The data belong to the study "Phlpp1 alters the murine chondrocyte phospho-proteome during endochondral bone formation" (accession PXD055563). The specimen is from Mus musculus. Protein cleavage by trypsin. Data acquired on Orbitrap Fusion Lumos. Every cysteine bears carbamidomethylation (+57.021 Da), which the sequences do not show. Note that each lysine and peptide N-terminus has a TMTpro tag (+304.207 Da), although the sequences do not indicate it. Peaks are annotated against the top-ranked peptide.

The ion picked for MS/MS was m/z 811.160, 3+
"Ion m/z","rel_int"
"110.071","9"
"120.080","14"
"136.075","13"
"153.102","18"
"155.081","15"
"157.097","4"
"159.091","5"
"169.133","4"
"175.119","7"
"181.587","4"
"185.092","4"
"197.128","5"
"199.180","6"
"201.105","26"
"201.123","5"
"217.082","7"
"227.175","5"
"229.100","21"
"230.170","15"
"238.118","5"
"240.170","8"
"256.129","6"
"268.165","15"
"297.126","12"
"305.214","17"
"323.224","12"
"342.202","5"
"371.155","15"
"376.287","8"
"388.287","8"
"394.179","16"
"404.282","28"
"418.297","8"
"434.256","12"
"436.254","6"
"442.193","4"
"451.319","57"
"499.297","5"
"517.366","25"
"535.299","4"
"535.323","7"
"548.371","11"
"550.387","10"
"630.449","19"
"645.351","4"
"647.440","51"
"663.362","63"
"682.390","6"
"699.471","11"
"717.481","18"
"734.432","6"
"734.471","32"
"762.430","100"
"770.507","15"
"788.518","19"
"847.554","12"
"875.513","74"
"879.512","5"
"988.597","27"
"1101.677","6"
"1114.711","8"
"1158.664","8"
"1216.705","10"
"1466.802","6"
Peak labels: y1 +K = 451.319 | y2 +V = 550.387 | y3 +P = 647.440 | y4 +S = 734.471 | y5 +I = 847.554 | y8 +PGI = 1114.711 | b1 +E = 434.256 | b2 +T = 535.299 | b3 +Q = 663.362 | b4 +V = 762.430 | b5 +I = 875.513 | b6 +L = 988.597 | b7 +L = 1101.677 | b8 +D = 1216.705 | b3-H2O = 645.351 | a4 = 734.432 | int. PG = 155.081 | int. SP-CO = 157.097 | int. PV-CO = 169.133 | int. SP = 185.092 | int. PV = 197.128 | int. IL-CO = 199.180 | int. IS = 201.123 | int. DT = 217.082 | int. IL = 227.175 | int. TPG-H2O = 238.118 | int. TPG = 256.129 | int. PGI = 268.165 | int. LLD = 342.202 | int. DTPG = 371.155 | cleaved tag = 305.214
Shortlist: {"ETQVILLDTPGIISPVK": 0.99}
PTMs: only the fixed ones | Calculated mass: 2430.4595 Da | Protein's organism: Mus musculus | Measured neutral mass: 2430.458 Da | Residues whose order the peaks leave open: P10-I12